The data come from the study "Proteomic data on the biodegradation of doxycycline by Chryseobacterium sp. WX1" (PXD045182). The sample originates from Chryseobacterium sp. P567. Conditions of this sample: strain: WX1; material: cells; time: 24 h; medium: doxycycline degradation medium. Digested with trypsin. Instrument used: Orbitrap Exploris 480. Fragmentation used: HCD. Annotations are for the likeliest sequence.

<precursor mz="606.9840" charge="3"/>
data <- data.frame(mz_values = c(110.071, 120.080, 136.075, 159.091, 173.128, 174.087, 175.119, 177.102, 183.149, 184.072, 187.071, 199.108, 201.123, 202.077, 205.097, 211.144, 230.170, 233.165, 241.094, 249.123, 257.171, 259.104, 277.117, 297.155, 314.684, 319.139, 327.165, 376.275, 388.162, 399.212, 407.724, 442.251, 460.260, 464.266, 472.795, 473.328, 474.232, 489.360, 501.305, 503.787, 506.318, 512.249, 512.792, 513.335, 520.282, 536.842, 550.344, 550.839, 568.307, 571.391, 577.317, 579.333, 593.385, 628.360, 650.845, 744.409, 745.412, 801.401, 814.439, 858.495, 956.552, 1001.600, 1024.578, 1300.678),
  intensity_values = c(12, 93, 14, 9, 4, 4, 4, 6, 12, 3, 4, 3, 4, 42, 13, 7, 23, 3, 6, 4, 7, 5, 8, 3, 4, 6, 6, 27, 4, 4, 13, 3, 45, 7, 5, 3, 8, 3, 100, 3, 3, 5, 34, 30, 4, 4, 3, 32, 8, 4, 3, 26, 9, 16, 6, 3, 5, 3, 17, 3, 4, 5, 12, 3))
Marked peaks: 120.080 imm F | 512.792 y6++ | 513.335 y2 | 376.275 y1 | 230.170 intact tag | 814.439 y4 | 628.360 y3 | 407.724 y4++ | 205.097 b2 | 110.071 imm H | 1024.578 y6 | 183.149 int. PL-CO | 159.091 imm W | 568.307 y7-H2O++ | 277.117 int. FE | 464.266 y5++ | 257.171 y2++ | 211.144 int. PL | 319.139 b3 | 650.845 y8++ | 177.102 a2 | 241.094 int. GNS-H2O | 512.249 int. PLWD | 259.104 int. GNS | 173.128 int. SI-CO | 201.123 int. SI | 399.212 y4-NH3++ | 314.684 y3++ | 249.123 int. FE-CO | 388.162 b4-H2O | 577.317 y7++ | 503.787 y6-H2O++ | 1300.678 y8
Likeliest peptide: FGNSIFEPLWDHK(tmt)
How sure: firm
Mods: a TMT 6/10/11-plex tag on K13
Mass error: -0.1 ppm
Share of listed intensity explained: 54%
Cleavages seen: 10 of 12
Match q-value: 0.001
Protein match: Glucose-6-phosphate 1-dehydrogenase (zwf, A0AAD0YWK5)
Location: 200-212